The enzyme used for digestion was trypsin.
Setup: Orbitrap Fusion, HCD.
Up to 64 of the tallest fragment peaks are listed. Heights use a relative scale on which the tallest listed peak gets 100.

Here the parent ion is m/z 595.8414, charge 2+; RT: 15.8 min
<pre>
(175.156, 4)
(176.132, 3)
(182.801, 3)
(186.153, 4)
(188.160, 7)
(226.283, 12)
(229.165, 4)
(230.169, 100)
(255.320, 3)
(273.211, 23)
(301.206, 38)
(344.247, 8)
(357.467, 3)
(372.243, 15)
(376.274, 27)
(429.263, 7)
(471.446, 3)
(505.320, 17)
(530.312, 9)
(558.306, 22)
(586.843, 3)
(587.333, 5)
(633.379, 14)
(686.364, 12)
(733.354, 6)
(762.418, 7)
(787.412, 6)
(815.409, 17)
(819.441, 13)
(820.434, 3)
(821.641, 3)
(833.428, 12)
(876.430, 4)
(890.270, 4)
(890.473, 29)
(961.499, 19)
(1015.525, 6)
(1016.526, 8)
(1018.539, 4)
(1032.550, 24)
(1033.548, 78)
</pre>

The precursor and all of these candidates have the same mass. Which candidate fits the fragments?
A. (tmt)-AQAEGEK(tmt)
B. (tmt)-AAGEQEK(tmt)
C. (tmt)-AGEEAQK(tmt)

(tmt)-AAGEQEK(tmt), candidate B. b and y ions matched to peaks: 8 for A, 12 for B and 4 for C.

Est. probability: 0.99
Assigned peaks: 230.169 [cleaved tag] | 301.206 [b(1)] | 890.473 [y(6)] | 376.274 [y(1)] | 273.211 [a(1)] | 558.306 [b(4)] | 815.409 [b(6)] | 505.320 [y(2)] | 372.243 [b(2)] | 633.379 [y(3)] | 819.441 [y(5)] | 686.364 [b(5)] | 530.312 [a(4)] | 344.247 [a(2)] | 762.418 [y(4)] | 429.263 [b(3)] | 787.412 [a(6)] | 587.333 [p-NH3 2+]